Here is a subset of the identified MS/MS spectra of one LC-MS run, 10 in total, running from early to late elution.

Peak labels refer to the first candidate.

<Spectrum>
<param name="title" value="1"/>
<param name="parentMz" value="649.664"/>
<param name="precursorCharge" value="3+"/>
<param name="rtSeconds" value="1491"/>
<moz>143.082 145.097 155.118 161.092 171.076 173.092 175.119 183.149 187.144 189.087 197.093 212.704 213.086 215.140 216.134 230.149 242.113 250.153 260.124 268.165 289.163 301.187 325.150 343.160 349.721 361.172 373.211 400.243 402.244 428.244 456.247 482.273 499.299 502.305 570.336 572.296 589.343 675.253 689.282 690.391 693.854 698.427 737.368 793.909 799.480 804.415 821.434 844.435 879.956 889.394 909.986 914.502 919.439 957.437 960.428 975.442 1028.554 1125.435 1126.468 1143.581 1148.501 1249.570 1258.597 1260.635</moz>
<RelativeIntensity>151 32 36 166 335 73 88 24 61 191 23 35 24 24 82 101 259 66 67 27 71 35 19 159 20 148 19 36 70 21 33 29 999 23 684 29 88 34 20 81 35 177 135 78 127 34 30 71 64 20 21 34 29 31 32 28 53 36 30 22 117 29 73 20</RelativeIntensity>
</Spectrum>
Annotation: int. TA-CO 145.097, a2+ 161.092, b2-H2O+ 171.076, int. TA 173.092, y1+ 175.119, int. TL-CO 187.144, b2+ 189.087, int. TL 215.140, int. SK 216.134, int. TK 230.149, b3-H2O+ 242.113, y5++ 250.153, b3+ 260.124, int. PLG 268.165, y3+ 289.163, int. TKA 301.187, b4-H2O+ 343.160, y7++ 349.721, b4+ 361.172, int. ATLS 373.211, y8++ 400.243, y4+ 402.244, b5-H2O+ 456.247, y5-NH3+ 482.273, y5+ 499.299, y6+ 570.336, y11++ 572.296, y13++ 693.854, y7+ 698.427, y14++ 737.368, y15++ 793.909, y8+ 799.480, b8+ 804.415, y16++ 844.435, y17++ 879.956, y9+ 914.502, b9+ 919.439, y10+ 1028.554, y11+ 1143.581, b11+ 1148.501, b12+ 1249.570, y12+ 1258.597
Potential peptides:
- STATLSKDDNDTKAPLGGR (secure, 99%)
Monoisotopic mass: 1945.9705 Da

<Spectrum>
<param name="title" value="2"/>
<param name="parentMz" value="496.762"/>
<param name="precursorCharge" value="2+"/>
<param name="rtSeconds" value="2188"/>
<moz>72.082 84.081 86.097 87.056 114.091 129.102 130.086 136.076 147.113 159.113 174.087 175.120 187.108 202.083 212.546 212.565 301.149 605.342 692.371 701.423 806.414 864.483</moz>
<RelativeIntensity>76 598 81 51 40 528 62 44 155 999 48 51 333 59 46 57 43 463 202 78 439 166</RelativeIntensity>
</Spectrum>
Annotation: Imm-V 72.082, Imm-L/I 86.097, Imm-N 87.056, Imm-Y 136.076, a2+ 159.113, int. NS-CO 174.087, y1+ 175.120, b2+ 187.108, int. NS 202.083, b3+ 301.149, y5+ 605.342, y6+ 692.371, y7+ 806.414
Potential peptides:
- SVNSPYLGR (secure, 99%)
Monoisotopic mass: 991.5087 Da

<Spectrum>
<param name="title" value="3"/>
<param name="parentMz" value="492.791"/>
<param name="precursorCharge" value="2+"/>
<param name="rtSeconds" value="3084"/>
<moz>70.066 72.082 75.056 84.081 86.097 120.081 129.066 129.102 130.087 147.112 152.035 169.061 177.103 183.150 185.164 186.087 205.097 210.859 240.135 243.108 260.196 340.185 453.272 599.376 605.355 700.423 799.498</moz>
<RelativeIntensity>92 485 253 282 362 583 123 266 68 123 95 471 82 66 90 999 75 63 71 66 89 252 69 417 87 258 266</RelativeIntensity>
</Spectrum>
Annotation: Imm-P 70.066, Imm-V 72.082, Imm-K-NH3 84.081, Imm-L/I 86.097, y1-H2O+ 129.102, y1-NH3+ 130.087, y1+ 147.112, b2-NH3+ 169.061, b2+ 186.087, y2+ 260.196, int. PLE 340.185, int. PLEL 453.272, y5+ 599.376, y6+ 700.423, y7+ 799.498
Potential peptides:
- GQVTPLELK (secure, 99%)
Monoisotopic mass: 983.5651 Da

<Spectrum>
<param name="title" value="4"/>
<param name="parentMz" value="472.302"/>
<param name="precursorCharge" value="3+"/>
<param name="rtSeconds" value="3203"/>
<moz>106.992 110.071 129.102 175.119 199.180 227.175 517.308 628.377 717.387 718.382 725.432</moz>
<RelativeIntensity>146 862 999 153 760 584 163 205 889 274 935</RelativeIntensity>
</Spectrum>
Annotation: Imm-H 110.071, y1+ 175.119, y6+ 628.377, y7+ 725.432
Potential peptides:
- KILVVHPPTLAAR (probable, 90%)
Monoisotopic mass: 1413.8820 Da

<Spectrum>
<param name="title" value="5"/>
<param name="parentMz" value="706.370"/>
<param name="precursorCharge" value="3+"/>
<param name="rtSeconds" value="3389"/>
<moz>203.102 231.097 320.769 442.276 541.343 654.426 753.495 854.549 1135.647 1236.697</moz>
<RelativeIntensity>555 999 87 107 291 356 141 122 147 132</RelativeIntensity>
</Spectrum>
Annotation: a2+ 203.102, b2+ 231.097, y4+ 442.276, y5+ 541.343, y6+ 654.426, y7+ 753.495, y8+ 854.549, y11+ 1135.647, y12+ 1236.697
Potential peptides:
- TEIGDEVHTGSHTVLVAPVR (probable, 90%)
Monoisotopic mass: 2116.0913 Da

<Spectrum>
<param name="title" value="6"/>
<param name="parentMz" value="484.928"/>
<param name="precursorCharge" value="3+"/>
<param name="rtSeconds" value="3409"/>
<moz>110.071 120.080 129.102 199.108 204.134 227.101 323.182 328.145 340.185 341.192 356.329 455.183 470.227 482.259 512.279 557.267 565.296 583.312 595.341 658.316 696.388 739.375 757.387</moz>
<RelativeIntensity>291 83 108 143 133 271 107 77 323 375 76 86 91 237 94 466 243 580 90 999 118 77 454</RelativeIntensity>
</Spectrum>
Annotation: Imm-H 110.071, y1-H2O+ 129.102, b2+ 199.108, y2+ 204.134, int. PE 227.101, y3-H2O+ 323.182, b3+ 328.145, int. PEL 340.185, y3+ 341.192, y4+ 470.227, int. PELAA 482.259, b5+ 512.279, y5+ 557.267, b6-H2O+ 565.296, b6+ 583.312, int. PELAAI 595.341, y6+ 658.316, b7+ 696.388, y7-H2O+ 739.375, y7+ 757.387
Potential peptides:
- TPELAAIVTSEHGK (secure, 99%)
Monoisotopic mass: 1451.7620 Da

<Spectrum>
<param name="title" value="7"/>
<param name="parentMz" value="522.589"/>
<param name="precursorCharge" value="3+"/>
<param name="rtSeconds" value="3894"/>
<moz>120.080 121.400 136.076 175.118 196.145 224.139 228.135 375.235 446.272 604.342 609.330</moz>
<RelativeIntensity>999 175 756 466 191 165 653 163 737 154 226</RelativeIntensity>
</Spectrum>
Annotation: Imm-F 120.080, Imm-Y 136.076, y1+ 175.118, y3+ 375.235, y4+ 446.272, y5+ 609.330
Potential peptides:
- VHMAQGADFYASLR (probable, 90%)
Monoisotopic mass: 1564.7456 Da

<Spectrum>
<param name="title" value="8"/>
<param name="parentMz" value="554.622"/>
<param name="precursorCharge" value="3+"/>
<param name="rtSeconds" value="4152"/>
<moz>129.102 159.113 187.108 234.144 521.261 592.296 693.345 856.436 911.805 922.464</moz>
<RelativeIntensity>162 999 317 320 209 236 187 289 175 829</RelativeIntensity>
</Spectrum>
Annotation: y1-H2O+ 129.102, y2+ 234.144, y5+ 521.261, y6+ 592.296, y7+ 693.345, b9+ 856.436
Potential peptides:
- GGYSHVIAALTATGESK (probable, 90%)
Monoisotopic mass: 1660.8420 Da

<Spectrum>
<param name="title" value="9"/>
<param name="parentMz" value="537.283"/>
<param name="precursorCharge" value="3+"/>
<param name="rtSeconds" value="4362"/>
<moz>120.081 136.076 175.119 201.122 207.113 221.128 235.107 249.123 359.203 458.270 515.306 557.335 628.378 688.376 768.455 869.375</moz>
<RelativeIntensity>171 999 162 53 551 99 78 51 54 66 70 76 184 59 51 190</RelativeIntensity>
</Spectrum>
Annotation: Imm-F 120.081, Imm-Y 136.076, y1+ 175.119, int. AY-CO 207.113, y4-NH3++ 221.128, int. AY 235.107, int. TF 249.123, y3+ 359.203, y4+ 458.270, y5+ 557.335, y6+ 628.378, b7+ 869.375
Potential peptides:
- RAYTFDDIAVVPSR (probable, 90%)
Monoisotopic mass: 1608.8260 Da

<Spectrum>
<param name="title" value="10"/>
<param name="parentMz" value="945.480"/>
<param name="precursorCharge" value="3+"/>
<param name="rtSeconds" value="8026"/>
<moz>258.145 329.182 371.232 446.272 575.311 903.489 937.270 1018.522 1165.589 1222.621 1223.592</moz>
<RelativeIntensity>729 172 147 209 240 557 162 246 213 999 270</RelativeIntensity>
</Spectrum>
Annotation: b3+ 258.145, int. GSAI 329.182, b4+ 371.232, y4+ 446.272, y5+ 575.311, y9+ 903.489, y10+ 1018.522, y11+ 1165.589, y12+ 1222.621, y25-H2O++ 1223.592
Potential peptides:
- SVAIAPAEVEGAFAEGIGFDGSAIEGLTR (probable, 85%)
- anything else (outside chance, 15%)
Monoisotopic mass: 2833.4134 Da

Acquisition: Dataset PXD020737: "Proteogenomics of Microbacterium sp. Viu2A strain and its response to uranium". Sample origin: Microbacterium sp. Sample conditions: strain: Viu2A. Protease for the digest: trypsin. Mass spectrometer: Q Exactive HF.